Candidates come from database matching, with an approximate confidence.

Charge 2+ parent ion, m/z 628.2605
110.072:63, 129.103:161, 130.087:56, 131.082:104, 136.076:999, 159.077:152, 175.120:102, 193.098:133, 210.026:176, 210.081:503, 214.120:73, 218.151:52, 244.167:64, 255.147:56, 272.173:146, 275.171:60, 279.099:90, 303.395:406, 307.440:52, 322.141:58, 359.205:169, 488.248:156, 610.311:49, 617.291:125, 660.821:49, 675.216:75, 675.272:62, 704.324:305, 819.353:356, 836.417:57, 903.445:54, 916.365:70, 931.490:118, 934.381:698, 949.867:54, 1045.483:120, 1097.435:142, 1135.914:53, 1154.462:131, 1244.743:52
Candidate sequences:
- TGYDDSEESPR (99%)
PTMs: none
Molecular formula: C50H74N14O24
Theoretical neutral mass: 1254.5000 Da
Mass error: +5.1 ppm
Bonds covered: 10 of 10
Annotated peaks:
* 136.076 = imm(Y)
* 934.381 = y8
* 819.353 = y7
* 704.324 = y6
* 359.205 = y3
* 488.248 = y4
* 159.077 = b2
* 272.173 = y2
* 1097.435 = y9
* 1154.462 = y10
* 617.291 = y5
* 131.082 = a2
* 175.120 = y1
* 279.099 = int. YD
* 916.365 = y8-H2O
* 322.141 = b3
* 255.147 = y2-NH3

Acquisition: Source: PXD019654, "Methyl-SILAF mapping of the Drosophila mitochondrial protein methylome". Biological source: Drosophila melanogaster. Protease for the digest: trypsin. Fragmentation was carried out by HCD.